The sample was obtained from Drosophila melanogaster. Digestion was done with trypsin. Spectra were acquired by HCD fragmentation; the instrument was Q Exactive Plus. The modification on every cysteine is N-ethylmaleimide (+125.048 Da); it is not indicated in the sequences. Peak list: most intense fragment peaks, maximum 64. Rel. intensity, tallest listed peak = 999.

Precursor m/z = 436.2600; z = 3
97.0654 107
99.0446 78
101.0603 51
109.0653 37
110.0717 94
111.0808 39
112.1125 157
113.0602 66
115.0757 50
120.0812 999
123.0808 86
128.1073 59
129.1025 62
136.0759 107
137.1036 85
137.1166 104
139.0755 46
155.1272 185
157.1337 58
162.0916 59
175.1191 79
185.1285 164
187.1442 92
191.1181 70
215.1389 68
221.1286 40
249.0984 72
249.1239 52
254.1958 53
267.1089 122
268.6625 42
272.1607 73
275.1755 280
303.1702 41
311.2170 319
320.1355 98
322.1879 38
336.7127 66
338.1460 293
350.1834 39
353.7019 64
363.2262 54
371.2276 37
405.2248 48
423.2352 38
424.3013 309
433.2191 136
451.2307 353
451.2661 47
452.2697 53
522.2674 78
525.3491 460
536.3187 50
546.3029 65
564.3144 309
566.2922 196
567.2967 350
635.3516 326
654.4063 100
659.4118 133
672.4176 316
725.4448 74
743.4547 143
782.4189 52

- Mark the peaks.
  155.1272 = y1 | 254.1958 = y2 | 311.2170 = y3 | 424.3013 = y4 | 525.3491 = y5 | 672.4176 = y6 | 336.7127 = y6^2 | 743.4547 = y7 | 267.1089 = b2 | 338.1460 = b3 | 451.2307 = b4 | 564.3144 = b5 | 635.3516 = b6 | 782.4189 = b7 | 137.1166 = y1-H2O | 654.4063 = y6-H2O | 725.4448 = y7-H2O | 363.2262 = y7-H2O^2 | 249.0984 = b2-H2O | 320.1355 = b3-H2O | 433.2191 = b4-H2O | 546.3029 = b5-H2O | 423.2352 = a4 | 536.3187 = a5 | 157.1337 = internal AL-CO | 185.1285 = internal AL | 187.1442 = internal TL-CO | 215.1389 = internal TL | 221.1286 = internal FT-CO | 249.1239 = internal FT | 272.1607 = internal TLG | 322.1879 = internal HAL | 371.2276 = internal TLGV | 110.0717 = imm H | 120.0812 = imm F

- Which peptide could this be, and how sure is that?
  #1 EHALLAFTLGVK(+8.01) (confident)

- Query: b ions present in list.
  b2, b3, b4, b5, b6 and b7.

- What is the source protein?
  Elongation factor 1-alpha 1 (eEF1alpha1, P08736), residues 135 to 146; number of other genes with the same peptide: 1.